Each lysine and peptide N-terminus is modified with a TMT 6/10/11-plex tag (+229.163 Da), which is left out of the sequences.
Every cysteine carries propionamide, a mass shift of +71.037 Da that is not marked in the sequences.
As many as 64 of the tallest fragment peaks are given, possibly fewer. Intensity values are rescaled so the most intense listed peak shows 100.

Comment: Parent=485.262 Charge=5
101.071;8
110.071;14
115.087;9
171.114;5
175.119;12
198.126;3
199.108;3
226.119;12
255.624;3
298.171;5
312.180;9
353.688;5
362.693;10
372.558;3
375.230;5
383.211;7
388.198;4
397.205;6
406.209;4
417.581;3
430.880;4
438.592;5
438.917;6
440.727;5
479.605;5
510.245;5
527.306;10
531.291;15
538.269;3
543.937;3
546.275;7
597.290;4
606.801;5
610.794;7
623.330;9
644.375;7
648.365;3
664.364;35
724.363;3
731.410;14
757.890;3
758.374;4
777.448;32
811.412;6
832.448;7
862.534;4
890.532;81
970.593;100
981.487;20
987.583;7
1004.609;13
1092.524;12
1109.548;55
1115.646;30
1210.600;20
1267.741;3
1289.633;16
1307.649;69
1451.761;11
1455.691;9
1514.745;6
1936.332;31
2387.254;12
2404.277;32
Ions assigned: 890.53 -> b6 | 1307.65 -> y11 | 1109.55 -> y9 | 664.36 -> b4 | 777.45 -> b5 | 1115.65 -> b8 | 981.49 -> y8 | 1210.60 -> y10 | 1289.63 -> y11-18 | 110.07 -> immonium H | 226.12 -> internal PQ | 175.12 -> y1 | 1092.52 -> y9-17 | 527.31 -> b3 | 312.18 -> y2 | 101.07 -> immonium Q | 987.58 -> b7 | 383.21 -> y6(2+) | 546.28 -> y9-18(2+) | 1514.75 -> y13-18 | 440.73 -> y7(2+) | 171.11 -> internal PT-28 | 758.37 -> y13-17(2+) | 862.53 -> a6 | 597.29 -> y10-17(2+) | 198.13 -> internal PQ-28 | 648.37 -> b10-18(2+) | 538.27 -> y4 | 199.11 -> internal PT
Sequence: APEHIIPQPTQTDRAPEHR
Match confidence: high
Chemical formula: C102[13C]4H169N32[15N]O32
Matched intensity: 57%
Bonds covered: 14 of 18
Protein: Microtubule-associated protein 1A (Map1a, Q9QYR6)
Protein positions: 1486-1504
Measured neutral mass: 2421.274 Da

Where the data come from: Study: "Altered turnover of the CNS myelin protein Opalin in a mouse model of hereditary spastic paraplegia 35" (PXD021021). Source species: Mus musculus. Proteolysis: trypsin. The mass spectrometer was LTQ Orbitrap Velos. Where isotope peaks gave a fragment's charge, it was converted to its singly charged m/z.